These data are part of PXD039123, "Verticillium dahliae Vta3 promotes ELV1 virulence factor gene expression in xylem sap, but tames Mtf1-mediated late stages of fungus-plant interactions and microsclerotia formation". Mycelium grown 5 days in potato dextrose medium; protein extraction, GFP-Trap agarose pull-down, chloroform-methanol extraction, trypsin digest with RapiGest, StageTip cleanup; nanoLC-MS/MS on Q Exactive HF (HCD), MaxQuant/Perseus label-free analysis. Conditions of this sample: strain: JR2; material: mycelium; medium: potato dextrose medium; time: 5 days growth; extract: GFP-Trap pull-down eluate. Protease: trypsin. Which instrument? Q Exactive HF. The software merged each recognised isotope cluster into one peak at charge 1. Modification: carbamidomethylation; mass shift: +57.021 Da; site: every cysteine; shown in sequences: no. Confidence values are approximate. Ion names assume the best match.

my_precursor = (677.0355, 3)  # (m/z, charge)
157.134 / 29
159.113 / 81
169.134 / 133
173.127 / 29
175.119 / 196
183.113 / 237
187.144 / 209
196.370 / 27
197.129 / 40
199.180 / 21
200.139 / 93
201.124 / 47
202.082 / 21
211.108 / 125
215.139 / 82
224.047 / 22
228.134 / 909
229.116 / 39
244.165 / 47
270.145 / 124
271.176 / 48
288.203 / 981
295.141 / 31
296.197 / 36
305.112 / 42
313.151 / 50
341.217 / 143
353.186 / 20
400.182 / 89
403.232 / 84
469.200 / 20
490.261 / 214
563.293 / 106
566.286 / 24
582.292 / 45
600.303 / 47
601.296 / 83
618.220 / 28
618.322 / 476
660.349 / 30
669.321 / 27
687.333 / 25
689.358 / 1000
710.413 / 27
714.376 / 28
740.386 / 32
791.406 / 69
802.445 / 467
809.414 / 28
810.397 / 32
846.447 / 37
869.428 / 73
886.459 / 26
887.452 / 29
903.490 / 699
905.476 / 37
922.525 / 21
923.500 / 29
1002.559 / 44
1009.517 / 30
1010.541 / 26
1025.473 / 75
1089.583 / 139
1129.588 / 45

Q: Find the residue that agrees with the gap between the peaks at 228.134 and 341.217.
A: The distance between the peaks is 113.083, which fits the residue mass of leucine or isoleucine (L/I), 113.084.

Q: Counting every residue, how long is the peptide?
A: 19 residues.

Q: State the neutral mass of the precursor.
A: 2028.085 Da, from (m/z − 1.00728) × 3.

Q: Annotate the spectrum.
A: y1+ +R = 175.12; y2+ +L = 288.20; y3+ +D = 403.23; y4+ +S = 490.26; y5+ +Q = 618.32; y6+ +A = 689.36; y7+ +L = 802.45; y8+ +T = 903.49; y9+ +V = 1002.56; y10+ +S = 1089.58; b2+ +LN = 228.13; b3+ +L = 341.22; b7+ = 740.39; y2-NH3+ = 271.18; y5-NH3+ = 601.30; y8-NH3+ = 886.46; b2-NH3+ = 211.11; b8-H2O+ = 809.41; b8-NH3+ = 810.40; a2+ = 200.14; internal SL-CO = 173.13; internal SL-H2O = 183.11; internal TL-CO = 187.14; internal TL-H2O = 197.13; internal SL = 201.12; internal NS = 202.08; internal TL = 215.14; internal PTN-H2O = 295.14; internal PTN = 313.15; internal PTNS = 400.18; internal PTNSSL = 600.30

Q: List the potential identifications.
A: LNLPTNSSLSVTLAQSDLR
How sure: very strong

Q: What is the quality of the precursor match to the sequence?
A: theoretical_mz=677.0357; error=-0.2 ppm.

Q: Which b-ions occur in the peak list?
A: b2, b3 and b7.